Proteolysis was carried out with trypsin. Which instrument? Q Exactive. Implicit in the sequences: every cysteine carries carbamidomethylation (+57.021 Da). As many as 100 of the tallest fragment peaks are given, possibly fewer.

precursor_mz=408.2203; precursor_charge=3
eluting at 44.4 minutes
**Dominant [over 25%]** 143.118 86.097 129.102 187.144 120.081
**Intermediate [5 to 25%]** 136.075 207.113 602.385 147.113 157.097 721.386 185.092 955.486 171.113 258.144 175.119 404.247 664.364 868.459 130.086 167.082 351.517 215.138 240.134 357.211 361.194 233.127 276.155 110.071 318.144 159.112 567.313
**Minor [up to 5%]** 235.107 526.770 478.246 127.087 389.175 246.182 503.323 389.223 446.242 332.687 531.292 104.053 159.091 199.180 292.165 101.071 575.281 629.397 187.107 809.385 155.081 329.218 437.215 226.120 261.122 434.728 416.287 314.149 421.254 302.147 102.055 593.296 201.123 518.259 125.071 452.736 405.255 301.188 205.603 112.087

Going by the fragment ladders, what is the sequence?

Precursor at m/z 408.2203 and 3+, hence neutral mass 1221.639 Da.

For the y series, read from the C-terminus and start from water plus a proton (19.018):
y1 147.113: +128.095 = K
y2 276.155: +129.042 = E
y3 404.247: +128.092 = K
y4 567.313: +163.066 = Y
y5 664.364: +97.051 = P
y6 721.386: +57.022 = G
y7 868.459: +147.073 = F
y8 955.486: +87.027 = S
From the last y ion up to MH+: 267.16 = unidentified residues

Reading, N- to C-terminus: {267.16}SFGPYKEK (unresolved stretches are given as masses).

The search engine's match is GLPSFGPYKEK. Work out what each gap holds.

GLP weighs 267.158, for the gap of 267.16.
Whole peptide: calculated 1221.639 Da, measured 1221.639.

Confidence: almost certain
Labelled peaks: 147.113 is y1, 276.155 is y2, 404.247 is y3, 567.313 is y4, 664.364 is y5, 332.687 is y5++, 721.386 is y6, 361.194 is y6++, 868.459 is y7, 434.728 is y7++, 955.486 is y8, 478.246 is y8++, 526.770 is y9++, 351.517 is y9+++, 171.113 is b2, 129.102 is y1-H2O, 130.086 is y1-NH3, 258.144 is y2-H2O, 518.259 is y9-NH3++, 143.118 is a2, 127.087 is internal GP-CO, 155.081 is internal GP, 157.097 is internal PS-CO, 167.082 is internal PS-H2O, 185.092 is internal PS, 207.113 is internal SF-CO, 233.127 is internal PY-CO, 235.107 is internal SF, 261.122 is internal PY, 292.165 is internal YK, 302.147 is internal FGP, 318.144 is internal GPY, 446.242 is internal GPYK, 86.097 is imm L/I, 102.055 is imm E, 120.081 is imm F, 136.075 is imm Y